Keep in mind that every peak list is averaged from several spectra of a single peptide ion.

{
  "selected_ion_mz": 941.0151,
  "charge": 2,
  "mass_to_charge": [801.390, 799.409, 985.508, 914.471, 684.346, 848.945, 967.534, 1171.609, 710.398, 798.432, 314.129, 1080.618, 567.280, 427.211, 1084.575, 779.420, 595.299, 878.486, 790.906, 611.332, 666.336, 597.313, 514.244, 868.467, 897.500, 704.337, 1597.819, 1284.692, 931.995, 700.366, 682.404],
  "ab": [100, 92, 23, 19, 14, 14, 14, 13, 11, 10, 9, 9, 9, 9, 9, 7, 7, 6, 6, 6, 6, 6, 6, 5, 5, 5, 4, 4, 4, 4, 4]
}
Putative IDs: {"ALVPTDLSVAIPHGTYAR": "99%"}
Mods: none
Formula: C85H137N23O25
Monoisotopic mass: 1880.0156 Da
Backbone bonds with an ion: 11 of 17
Residues the ladder does not order: A1-L2, P4-T5, G14-R18
Matched peaks: y5 = 567.280, y6 = 704.337, y7 = 801.390, y8 = 914.471, y9 = 985.508, y10 = 1084.575, y11 = 1171.609, y12 = 1284.692, y13++ = 700.366, y15 = 1597.819, y15++ = 799.409, y16++ = 848.945, b6 = 597.313, b7 = 710.398, b10 = 967.534, b11 = 1080.618, y15-NH3++ = 790.906, b8-H2O = 779.420, b9-H2O = 878.486, a7 = 682.404, precursor-H2O++ = 931.995, int(PTD) = 314.129, int(PTDL) = 427.211, int(PTDLS) = 514.244

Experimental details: Sample organism: Zea mays. Fragment ions were generated by CID.